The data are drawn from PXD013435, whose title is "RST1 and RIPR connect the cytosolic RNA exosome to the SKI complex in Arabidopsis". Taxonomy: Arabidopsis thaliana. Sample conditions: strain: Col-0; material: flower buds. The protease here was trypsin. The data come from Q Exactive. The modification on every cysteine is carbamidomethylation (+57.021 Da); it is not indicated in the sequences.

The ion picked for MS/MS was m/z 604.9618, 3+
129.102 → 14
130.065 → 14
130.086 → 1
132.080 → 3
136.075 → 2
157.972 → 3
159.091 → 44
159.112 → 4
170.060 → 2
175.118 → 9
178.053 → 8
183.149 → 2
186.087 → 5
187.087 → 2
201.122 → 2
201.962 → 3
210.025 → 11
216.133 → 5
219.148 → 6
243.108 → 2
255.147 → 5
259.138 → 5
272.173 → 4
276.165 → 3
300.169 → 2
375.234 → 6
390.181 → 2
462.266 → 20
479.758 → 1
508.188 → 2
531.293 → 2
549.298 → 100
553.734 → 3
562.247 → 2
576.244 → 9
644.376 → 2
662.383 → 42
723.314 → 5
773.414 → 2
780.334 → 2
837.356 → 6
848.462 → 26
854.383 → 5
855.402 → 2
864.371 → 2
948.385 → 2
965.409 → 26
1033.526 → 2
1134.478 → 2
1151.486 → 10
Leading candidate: SKGMGDFGGQWLSSVTR
Certainty: very high, 99%
Modified residues: none
Precursor mass error: +0.6 ppm
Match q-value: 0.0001
Observed mass: 1811.864 Da
Stretches of unproven order: S1-K2, G3-D6
Annotated peaks: W immonium (159.091), y1 (175.118), int. GQ (186.087), int. LS (201.122), b2 (216.133), int. GGQ (243.108), b3-18 (255.147), y2-17 (259.138), int. WL-28 (272.173), y2 (276.165), int. WL (300.169), y3 (375.234), y4 (462.266), y8-18^2+ (479.758), y5-18 (531.293), y5 (549.298), b6 (576.244), y6-18 (644.376), y6 (662.383), b7 (723.314), b8 (780.334), b9 (837.356), y7 (848.462), b10-17 (948.385), b10 (965.409), y9 (1033.526), b11-17 (1134.478), b11 (1151.486)